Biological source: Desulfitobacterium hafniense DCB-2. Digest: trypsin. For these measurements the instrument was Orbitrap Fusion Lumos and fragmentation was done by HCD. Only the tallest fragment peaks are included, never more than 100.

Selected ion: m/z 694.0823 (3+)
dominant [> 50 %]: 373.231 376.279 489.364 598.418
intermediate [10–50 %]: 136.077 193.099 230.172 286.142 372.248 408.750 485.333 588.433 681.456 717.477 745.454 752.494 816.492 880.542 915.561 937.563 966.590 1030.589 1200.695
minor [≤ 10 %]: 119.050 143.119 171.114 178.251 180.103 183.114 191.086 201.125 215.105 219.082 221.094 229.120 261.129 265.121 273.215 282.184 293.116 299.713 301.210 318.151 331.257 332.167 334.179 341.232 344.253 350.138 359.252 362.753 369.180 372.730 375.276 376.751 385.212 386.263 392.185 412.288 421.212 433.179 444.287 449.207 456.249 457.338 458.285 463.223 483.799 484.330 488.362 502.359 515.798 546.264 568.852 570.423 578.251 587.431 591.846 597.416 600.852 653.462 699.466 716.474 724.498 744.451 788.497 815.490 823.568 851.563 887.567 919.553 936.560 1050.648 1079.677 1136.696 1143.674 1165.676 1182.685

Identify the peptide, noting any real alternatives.
(+229.16)-AALLM(+15.99)AVDLGYEVIK(+229.16)
Match confidence: 0.99

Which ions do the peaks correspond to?
136.077 [imm Y]; 143.119 [internal-AV-CO]; 171.114 [internal-AV]; 191.086 [internal-M(+15.99)A-CO]; 193.099 [internal-GY-CO]; 201.125 [internal-DL-CO]; 215.105 [internal-VD]; 219.082 [internal-M(+15.99)A]; 221.094 [internal-GY]; 229.120 [internal-DL]; 230.172 [tag ion]; 261.129 [internal-LM(+15.99)]; 265.121 [internal-YE-CO]; 273.215 [a1]; 286.142 [internal-AVD]; 293.116 [internal-YE]; 301.210 [b1]; 318.151 [internal-M(+15.99)AV]; 332.167 [internal-LM(+15.99)A]; 334.179 [internal-LGY]; 344.253 [a2]; 350.138 [internal-GYE]; 359.252 [y1-NH3]; 372.248 [b2]; 376.279 [y1]; 385.212 [internal-VDLG]; 392.185 [internal-YEV]; 433.179 [internal-M(+15.99)AVD]; 449.207 [internal-DLGY]; 457.338 [a3]; 463.223 [internal-LGYE]; 485.333 [b3]; 489.364 [y2]; 570.423 [y3-H2O]; 588.433 [y3]; 598.418 [b4]; 681.456 [b5-CH4SO]; 699.466 [y4-H2O]; 717.477 [y4]; 745.454 [b5]; 752.494 [b6-CH4SO]; 788.497 [a6]; 816.492 [b6]; 851.563 [b7-CH4SO]; 880.542 [y5]; 887.567 [a7]; 915.561 [b7]; 919.553 [y6-H2O]; 937.563 [y6]; 966.590 [b8-CH4SO]; 1030.589 [b8]; 1050.648 [y7]; 1079.677 [b9-CH4SO]; 1136.696 [b10-CH4SO]; 1143.674 [b9]; 1165.676 [y8]; 1182.685 [b10-H2O]; 1200.695 [b10]

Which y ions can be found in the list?
y1, y2, y3, y4, y5, y6, y7 and y8.

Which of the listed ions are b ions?
b1, b2, b3, b4, b5, b6, b7, b8, b9 and b10.

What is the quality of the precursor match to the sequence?
Referenced to the computed m/z of 694.0758, the error is +9.4 ppm.

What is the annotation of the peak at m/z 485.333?
The peak at m/z 485.333 belongs to b3, i.e. the first 3 residues (AAL), charge 1+.